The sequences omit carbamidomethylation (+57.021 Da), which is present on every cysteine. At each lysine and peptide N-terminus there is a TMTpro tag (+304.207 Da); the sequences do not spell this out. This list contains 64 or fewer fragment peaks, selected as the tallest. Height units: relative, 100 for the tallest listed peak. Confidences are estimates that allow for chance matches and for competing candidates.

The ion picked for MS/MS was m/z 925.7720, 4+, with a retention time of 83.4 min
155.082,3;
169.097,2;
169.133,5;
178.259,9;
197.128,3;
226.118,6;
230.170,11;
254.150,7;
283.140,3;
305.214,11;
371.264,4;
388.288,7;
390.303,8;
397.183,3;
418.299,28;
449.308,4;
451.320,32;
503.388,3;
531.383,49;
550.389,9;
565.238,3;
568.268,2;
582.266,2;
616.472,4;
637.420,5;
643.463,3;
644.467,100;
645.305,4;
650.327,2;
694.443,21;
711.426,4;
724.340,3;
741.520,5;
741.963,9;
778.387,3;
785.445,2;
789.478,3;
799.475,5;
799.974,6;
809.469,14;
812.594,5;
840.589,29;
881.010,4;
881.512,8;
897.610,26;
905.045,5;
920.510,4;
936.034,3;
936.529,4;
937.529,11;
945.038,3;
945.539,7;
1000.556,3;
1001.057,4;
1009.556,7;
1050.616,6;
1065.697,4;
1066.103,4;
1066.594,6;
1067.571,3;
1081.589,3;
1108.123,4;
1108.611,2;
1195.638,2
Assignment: LILPVGPAGGNQM[Oxidation]LEQYDKLQDGSVK isolated at M+1, 90%
Modifications: oxidation on M13
Intensity explained: 84%
Cleavages seen: 20 of 25
Precursor neutral mass: 3699.059 Da (M+1 peak)
Stretches of unproven order: P7-A8, G9-M13
What each peak is: 155.08 (GP internal) | 169.10 (PA internal) | 169.13 (PV-CO internal) | 197.13 (PV internal) | 226.12 (GPA internal) | 254.15 (PVG internal) | 283.14 (GPAG internal) | 305.21 (cleaved tag) | 390.30 (a1) | 397.18 (PAGGN internal) | 418.30 (b1) | 451.32 (y1) | 503.39 (a2) | 531.38 (b2) | 550.39 (y2) | 616.47 (a3) | 637.42 (y3) | 644.47 (b3) | 694.44 (y4) | 741.52 (b4) | 741.96 (y8(2+)) | 789.48 (DKLQ internal) | 799.48 (y9(2+)) | 799.97 (y9(2+)+i) | 809.47 (y5) | 812.59 (a5) | 840.59 (b5) | 881.01 (y10(2+)) | 881.51 (y10(2+)+i) | 897.61 (b6) | 920.51 (y6-NH3) | 936.03 (y11-H2O(2+)) | 936.53 (y11-NH3(2+)) | 937.53 (y6) | 945.04 (y11(2+)) | 945.54 (y11(2+)+i) | 1000.56 (y12-H2O(2+)) | 1001.06 (y12-H2O(2+)+i) | 1009.56 (y12(2+)) | 1050.62 (y7) | 1065.70 (b8) | 1066.10 (y13(2+))

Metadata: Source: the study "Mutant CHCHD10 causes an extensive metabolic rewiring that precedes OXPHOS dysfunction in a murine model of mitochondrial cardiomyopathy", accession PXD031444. The biological source of the sample is Mus musculus. The peptides come from proteins digested with trypsin. Data were collected with HCD fragmentation on Orbitrap Fusion Lumos.